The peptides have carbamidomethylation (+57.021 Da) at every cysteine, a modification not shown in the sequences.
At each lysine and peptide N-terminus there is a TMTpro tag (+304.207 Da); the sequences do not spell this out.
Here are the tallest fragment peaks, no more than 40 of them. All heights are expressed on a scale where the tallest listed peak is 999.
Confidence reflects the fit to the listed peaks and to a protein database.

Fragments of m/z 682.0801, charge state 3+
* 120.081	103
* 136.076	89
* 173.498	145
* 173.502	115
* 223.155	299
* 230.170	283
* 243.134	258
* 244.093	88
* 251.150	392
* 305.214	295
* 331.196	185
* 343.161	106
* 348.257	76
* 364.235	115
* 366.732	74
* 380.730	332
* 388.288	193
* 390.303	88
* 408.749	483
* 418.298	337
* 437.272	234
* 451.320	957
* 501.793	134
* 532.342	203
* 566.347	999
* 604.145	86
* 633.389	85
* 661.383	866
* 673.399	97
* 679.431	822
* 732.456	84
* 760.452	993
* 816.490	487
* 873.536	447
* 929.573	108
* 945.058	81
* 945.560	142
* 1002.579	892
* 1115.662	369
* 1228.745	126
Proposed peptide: INEVLELLHLDK
ID confidence: 0.99
Mods: only the fixed ones
Elemental formula: C81[13C]14H160N18[15N]4O26
Calculated monoisotopic mass: 2043.2225 Da
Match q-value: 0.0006
Peak identities: 451.320 (y1), 566.347 (y2), 679.431 (y3), 816.490 (y4), 408.749 (y4++), 929.573 (y5), 418.298 (b1), 532.342 (b2), 661.383 (b3), 760.452 (b4), 873.536 (b5), 1002.579 (b6), 1115.662 (b7), 1228.745 (b8), 390.303 (a1), 633.389 (a3), 732.456 (a4), 223.155 (internal LH-CO), 243.134 (internal LE), 244.093 (internal NE), 251.150 (internal LH), 343.161 (internal NEV), 364.235 (internal LLH), 305.214 (tag ion)

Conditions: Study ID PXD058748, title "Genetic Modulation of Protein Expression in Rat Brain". The sample was prepared from Rattus norvegicus. Conditions of this sample: material: whole brain. enzyme=trypsin. Recorded with HCD fragmentation (instrument: Orbitrap Fusion).